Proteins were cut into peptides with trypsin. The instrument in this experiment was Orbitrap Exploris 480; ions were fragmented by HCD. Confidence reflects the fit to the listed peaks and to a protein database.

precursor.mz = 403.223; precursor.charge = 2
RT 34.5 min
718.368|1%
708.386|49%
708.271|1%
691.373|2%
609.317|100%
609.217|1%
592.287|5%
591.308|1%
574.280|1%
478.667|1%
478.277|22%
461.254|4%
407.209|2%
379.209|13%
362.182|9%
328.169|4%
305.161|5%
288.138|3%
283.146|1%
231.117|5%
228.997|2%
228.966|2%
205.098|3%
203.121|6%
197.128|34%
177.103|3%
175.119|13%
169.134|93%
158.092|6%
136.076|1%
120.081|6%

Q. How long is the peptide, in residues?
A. 7 amino acid residues.

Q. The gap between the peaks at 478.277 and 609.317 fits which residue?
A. The observed gap, 131.040, agrees with the residue mass of methionine (M), 131.040.

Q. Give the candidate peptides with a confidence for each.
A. PVMVGFR
Est. probability: 0.99

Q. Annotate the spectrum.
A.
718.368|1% ?
708.386|49% y6+
708.271|1% ?
691.373|2% ?
609.317|100% y5+
609.217|1% ?
592.287|5% y5-NH3+
591.308|1% ?
574.280|1% ?
478.667|1% ?
478.277|22% y4+
461.254|4% y4-NH3+
407.209|2% ?
379.209|13% y3+
362.182|9% y3-NH3+
328.169|4% b3+
305.161|5% y5++
288.138|3% int. MVG
283.146|1% ?
231.117|5% int. VM
228.997|2% ?
228.966|2% ?
205.098|3% int. GF
203.121|6% int. VM-CO
197.128|34% b2+
177.103|3% int. GF-CO
175.119|13% y1+
169.134|93% a2+
158.092|6% y1-NH3+
136.076|1% ?
120.081|6% imm(F)

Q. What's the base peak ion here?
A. m/z 609.317 is due to y5+, that is, the last 5 residues (MVGFR), charge 1+.

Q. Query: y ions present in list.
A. y1, y3, y4, y5 and y6.

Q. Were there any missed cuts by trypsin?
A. None.

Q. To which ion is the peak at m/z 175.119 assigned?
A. Ion y1+ is the peak at m/z 175.119: the last residue (R), charge 1+.